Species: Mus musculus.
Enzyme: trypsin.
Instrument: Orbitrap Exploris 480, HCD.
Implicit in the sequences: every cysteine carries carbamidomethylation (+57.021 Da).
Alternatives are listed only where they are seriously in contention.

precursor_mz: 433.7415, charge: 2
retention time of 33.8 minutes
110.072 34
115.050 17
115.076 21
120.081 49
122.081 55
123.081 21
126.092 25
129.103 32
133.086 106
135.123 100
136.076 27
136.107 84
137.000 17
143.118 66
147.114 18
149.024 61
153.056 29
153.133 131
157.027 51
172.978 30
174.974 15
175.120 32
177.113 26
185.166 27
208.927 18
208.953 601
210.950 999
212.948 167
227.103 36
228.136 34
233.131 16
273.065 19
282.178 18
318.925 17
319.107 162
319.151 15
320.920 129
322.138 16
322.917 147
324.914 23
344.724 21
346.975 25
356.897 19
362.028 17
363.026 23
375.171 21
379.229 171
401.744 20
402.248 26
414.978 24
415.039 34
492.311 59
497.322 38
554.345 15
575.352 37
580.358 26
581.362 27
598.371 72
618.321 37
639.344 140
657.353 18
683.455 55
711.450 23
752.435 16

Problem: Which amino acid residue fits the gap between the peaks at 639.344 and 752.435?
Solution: The gap is 113.091, which matches leucine or isoleucine (L/I), residue mass 113.084.

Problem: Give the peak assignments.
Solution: 153.133: y1, 282.178: y2, 379.229: y3, 492.311: y4, 639.344: y5, 752.435: y6, 115.050: b2, 228.136: b3, 375.171: b4, 135.123: y1-H2O, 136.107: y1-NH3, 575.352: y5-CH4SO, 401.744: prec-CH4SO++

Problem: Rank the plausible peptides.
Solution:
#1 GGIM[Oxidation]LPEK[Label:13C(6)] (99%)

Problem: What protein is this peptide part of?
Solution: 10 kDa heat shock protein, mitochondrial (Hspe1, Q64433), residues 29 to 36; number of other genes with the same peptide: 1.

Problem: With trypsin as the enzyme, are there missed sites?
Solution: Count: 0.

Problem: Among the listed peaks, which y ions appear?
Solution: y1, y2, y3, y4, y5 and y6.